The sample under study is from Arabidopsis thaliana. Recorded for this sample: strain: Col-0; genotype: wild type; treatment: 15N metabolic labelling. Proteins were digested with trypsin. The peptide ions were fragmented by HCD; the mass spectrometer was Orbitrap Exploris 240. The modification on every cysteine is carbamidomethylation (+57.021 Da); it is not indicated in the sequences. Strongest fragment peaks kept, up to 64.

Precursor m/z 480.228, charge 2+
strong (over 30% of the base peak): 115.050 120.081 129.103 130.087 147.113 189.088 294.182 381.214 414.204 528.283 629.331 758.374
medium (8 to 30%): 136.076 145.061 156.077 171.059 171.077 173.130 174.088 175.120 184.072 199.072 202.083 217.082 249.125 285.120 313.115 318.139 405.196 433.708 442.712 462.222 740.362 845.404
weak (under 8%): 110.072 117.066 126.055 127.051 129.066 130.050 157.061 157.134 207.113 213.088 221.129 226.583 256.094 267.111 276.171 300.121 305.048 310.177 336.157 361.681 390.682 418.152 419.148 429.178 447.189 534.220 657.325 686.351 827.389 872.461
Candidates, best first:
1. GGSETFSFK (confidence 99%)
Cleavages seen: 7 of 8 | Cleavage: one end was not made by the enzyme | Stretches of unproven order: none
Annotation: {"629.331": "y5", "147.113": "y1", "129.103": "y1-H2O", "381.214": "y3", "120.081": "immonium F", "758.374": "y6", "528.283": "y4", "414.204": "y7-H2O++", "294.182": "y2", "130.087": "y1-NH3", "189.088": "internal SE-CO", "115.050": "b2", "217.082": "internal SE", "202.083": "b3", "740.362": "y6-H2O", "845.404": "y7", "184.072": "b3-H2O", "442.712": "y8-H2O++", "199.072": "internal SE-H2O", "313.115": "b4-H2O", "174.088": "a3", "249.125": "internal TF", "145.061": "internal GS", "827.389": "y7-H2O", "127.051": "internal GS-H2O", "117.066": "internal GS-CO", "336.157": "internal TFS", "221.129": "internal TF-CO", "276.171": "y2-H2O"}